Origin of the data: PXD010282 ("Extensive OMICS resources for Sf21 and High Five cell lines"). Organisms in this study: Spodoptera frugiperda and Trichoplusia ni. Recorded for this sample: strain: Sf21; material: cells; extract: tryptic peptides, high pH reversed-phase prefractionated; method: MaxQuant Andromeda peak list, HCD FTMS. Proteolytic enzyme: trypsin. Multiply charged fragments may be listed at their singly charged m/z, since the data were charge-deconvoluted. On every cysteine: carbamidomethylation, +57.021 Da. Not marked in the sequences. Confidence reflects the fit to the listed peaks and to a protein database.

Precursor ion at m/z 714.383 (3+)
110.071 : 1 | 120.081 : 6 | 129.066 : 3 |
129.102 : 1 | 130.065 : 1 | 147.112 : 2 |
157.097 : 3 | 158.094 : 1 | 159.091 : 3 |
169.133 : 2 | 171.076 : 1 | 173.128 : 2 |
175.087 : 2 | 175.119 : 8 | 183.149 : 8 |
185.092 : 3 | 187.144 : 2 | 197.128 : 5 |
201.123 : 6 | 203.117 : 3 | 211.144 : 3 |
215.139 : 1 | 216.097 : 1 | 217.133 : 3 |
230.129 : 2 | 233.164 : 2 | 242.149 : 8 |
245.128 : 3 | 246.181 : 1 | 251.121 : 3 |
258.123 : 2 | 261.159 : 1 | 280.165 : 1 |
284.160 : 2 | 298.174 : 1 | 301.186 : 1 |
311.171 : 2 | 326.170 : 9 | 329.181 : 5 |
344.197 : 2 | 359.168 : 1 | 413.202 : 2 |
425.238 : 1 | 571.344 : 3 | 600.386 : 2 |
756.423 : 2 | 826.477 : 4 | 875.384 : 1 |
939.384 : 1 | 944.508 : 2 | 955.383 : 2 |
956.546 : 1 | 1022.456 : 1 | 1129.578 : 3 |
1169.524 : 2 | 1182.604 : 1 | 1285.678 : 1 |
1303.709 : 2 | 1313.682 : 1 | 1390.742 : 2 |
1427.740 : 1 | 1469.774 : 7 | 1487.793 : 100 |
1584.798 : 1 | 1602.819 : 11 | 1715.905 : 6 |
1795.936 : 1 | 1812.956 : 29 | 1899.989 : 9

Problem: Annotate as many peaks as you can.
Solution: 175.119 y_1, 600.386 y_5, 826.477 y_7, 1303.709 y_11, 1390.742 y_12, 1487.793 y_13, 1602.819 y_14, 1715.905 y_15, 1812.956 y_16, 1899.989 y_17, 129.066 b_2, 242.149 b_3, 329.181 b_4, 158.094 y_1-NH3, 1469.774 y_13-H2O, 1584.798 y_14-H2O, 1795.936 y_16-NH3, 311.171 b_4-H2O, 301.186 a_4, 157.097 internal SP-CO, 173.128 internal LS-CO, 183.149 internal PL-CO, 185.092 internal SP, 201.123 internal LS, 211.144 internal PL, 280.165 internal LSP-H2O, 298.174 internal LSP, 326.170 internal PLD, 413.202 internal SPLD, 120.081 immonium F

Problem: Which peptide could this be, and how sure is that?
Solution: GALSPLDPSSFSRPEQAIIR 0.99